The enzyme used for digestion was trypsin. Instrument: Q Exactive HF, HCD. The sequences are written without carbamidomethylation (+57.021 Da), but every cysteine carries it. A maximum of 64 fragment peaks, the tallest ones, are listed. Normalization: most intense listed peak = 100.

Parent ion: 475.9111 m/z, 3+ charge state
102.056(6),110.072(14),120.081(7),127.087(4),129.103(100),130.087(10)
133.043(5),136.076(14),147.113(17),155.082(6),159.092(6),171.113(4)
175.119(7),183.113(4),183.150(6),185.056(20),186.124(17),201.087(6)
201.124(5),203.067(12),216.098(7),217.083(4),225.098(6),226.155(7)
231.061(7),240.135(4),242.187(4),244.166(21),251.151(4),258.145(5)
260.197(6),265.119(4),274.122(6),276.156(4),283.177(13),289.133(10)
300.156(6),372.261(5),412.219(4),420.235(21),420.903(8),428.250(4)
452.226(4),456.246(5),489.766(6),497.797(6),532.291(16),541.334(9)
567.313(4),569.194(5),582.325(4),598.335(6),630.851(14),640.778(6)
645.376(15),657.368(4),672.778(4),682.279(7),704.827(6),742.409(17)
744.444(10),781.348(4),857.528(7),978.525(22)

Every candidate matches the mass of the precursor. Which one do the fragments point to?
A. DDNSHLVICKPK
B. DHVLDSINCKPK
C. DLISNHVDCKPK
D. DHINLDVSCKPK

(A)

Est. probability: 99%
Annotation:
- immonium H, 110.072
- y1-H2O, 129.103
- y1-NH3, 130.087
- immonium C(cam), 133.043
- y1, 147.113
- a2, 203.067
- y2-H2O, 226.155
- b2, 231.061
- y2, 244.166
- y3, 372.261
- int. NSHL, 452.226
- y8 2+, 497.797
- y4, 532.291
- b5, 569.194
- y10 2+, 598.335
- y5, 645.376
- b6, 682.279
- y6, 744.444
- b7, 781.348
- y7, 857.528